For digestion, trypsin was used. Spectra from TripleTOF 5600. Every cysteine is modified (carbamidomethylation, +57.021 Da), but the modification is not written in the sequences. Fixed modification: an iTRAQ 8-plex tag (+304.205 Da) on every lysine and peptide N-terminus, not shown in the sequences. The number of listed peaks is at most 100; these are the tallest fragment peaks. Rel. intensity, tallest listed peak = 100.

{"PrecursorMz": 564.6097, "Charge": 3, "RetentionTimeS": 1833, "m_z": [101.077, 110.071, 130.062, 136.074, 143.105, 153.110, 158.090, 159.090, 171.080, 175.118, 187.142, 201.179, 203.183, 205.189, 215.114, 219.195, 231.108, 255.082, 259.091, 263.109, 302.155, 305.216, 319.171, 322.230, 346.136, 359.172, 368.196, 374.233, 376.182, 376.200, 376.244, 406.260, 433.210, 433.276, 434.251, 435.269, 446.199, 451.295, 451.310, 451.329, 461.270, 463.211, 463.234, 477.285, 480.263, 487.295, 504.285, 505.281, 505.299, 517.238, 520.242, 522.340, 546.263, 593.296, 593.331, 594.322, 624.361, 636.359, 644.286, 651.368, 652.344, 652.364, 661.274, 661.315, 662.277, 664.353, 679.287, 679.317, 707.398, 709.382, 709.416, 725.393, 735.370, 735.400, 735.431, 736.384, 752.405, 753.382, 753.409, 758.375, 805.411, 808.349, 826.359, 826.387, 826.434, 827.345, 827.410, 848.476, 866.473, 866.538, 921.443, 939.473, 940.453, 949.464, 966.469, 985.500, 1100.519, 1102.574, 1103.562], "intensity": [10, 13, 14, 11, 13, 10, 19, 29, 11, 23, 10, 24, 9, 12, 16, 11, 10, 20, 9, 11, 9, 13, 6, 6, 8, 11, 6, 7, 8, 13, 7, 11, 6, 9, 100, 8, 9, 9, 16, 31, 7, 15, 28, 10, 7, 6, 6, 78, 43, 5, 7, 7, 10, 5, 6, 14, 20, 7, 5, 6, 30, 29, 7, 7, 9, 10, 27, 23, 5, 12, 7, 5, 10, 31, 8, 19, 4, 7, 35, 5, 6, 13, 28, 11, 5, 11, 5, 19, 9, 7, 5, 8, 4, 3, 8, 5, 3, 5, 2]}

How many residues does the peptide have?
Residues: 13.

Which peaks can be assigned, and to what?
y1 175.118, y3 319.171, y4 376.200, y5 463.234, y7 679.287, y8 826.359, b1 434.251, b2 505.299, b3 652.364, b4 753.409, y1-NH3 158.090, y2-NH3 215.114, y4-NH3 359.172, y5-NH3 446.199, y6-H2O 546.263, y7-NH3 662.277, y8-H2O 808.349, y9-H2O 921.443, b4-H2O 735.400, b5-H2O 848.476, a1 406.260, a3 624.361

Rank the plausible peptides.
EAFTLFDTSGSGR
Estimated confidence: very strong
Alternatives: -

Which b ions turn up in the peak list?
b1, b2, b3 and b4.

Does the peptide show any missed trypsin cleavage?
Zero.